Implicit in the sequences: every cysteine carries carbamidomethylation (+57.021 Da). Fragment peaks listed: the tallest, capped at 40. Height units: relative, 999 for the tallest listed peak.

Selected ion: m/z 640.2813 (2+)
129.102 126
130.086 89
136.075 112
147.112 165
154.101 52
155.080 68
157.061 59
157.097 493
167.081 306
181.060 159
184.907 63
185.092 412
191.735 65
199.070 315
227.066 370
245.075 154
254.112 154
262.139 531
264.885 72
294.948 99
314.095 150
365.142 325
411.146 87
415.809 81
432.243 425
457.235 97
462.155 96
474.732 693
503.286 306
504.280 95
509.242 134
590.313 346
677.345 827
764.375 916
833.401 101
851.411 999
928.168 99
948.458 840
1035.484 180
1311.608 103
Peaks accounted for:
129.102 y1-H2O
130.086 y1-NH3
147.112 y1
157.097 int(SP-CO)
167.081 int(SP-H2O)
185.092 int(SP)
227.066 b2-H2O
245.075 b2
262.139 y2
314.095 b3-H2O
411.146 b4-H2O
432.243 y4
474.732 y10++
503.286 y5
509.242 y11-H2O++
590.313 y6
677.345 y7
764.375 y8
833.401 y9-H2O
851.411 y9
948.458 y10
1035.484 y11
Suggested sequence: EDSPSSSSAGLDK
Estimated probability: 0.99
Alternatives: none
Mods: none | Molecular formula: C50H82N14O25 | Share of listed intensity explained: 80% | From protein: Fos-related antigen 2 (FOSL2, P15408) | Species: Homo sapiens | Observed mass: 1278.548 Da | Residues the ladder does not order: E1-D2, G10-L11

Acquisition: organism=Homo sapiens. Precursors were fragmented using HCD.